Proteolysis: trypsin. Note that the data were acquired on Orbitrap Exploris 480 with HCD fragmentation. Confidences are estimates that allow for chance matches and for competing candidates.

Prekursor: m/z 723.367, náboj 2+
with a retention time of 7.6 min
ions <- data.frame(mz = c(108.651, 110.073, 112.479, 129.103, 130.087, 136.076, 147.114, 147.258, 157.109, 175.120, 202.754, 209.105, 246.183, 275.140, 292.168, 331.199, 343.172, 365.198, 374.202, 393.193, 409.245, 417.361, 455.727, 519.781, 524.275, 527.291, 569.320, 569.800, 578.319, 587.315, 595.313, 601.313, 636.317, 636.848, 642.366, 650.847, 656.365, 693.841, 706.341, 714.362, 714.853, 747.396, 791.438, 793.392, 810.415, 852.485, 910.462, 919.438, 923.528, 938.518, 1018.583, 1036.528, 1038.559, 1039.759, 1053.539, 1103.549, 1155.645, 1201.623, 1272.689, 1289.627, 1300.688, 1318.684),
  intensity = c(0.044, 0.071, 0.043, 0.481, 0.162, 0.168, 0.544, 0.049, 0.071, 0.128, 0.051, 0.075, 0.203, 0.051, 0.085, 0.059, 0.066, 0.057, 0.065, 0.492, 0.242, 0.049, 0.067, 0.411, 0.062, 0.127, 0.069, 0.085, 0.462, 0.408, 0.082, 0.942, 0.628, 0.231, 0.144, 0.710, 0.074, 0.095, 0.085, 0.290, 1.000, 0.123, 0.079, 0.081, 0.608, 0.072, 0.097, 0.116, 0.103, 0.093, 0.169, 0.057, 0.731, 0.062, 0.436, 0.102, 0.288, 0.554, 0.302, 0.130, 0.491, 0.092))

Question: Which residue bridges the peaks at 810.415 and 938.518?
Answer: The observed gap, 128.103, agrees with the residue mass of lysine (K), 128.095.

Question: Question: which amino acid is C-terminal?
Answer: Arginine (R)

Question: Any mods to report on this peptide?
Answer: No, nothing to report.

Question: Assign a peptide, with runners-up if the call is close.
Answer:
- RGELAPADKDMSR (firm, 99%)

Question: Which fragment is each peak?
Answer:
m/z 157.109: y1-H2O
m/z 175.120: y1
m/z 343.172: b3
m/z 393.193: y3
m/z 527.291: b5
m/z 636.317: y5
m/z 714.362: precursor-H2O^2
m/z 714.853: precursor-NH3^2
m/z 793.392: b8-NH3
m/z 810.415: b8
m/z 919.438: y8
m/z 938.518: b9
m/z 1036.528: b10-NH3
m/z 1053.539: b10
m/z 1103.549: y10
m/z 1289.627: y12
Likely also present: YKHARPVADYVK/2 at m/z 723.90, with y1 147.114, y2 246.183, b2 292.168, y3 409.245, y4 524.275, y5 595.313, b5 656.365, y7 791.438, b7 852.485, b8 923.528, b9 1038.559, b10 1201.623, b11 1300.688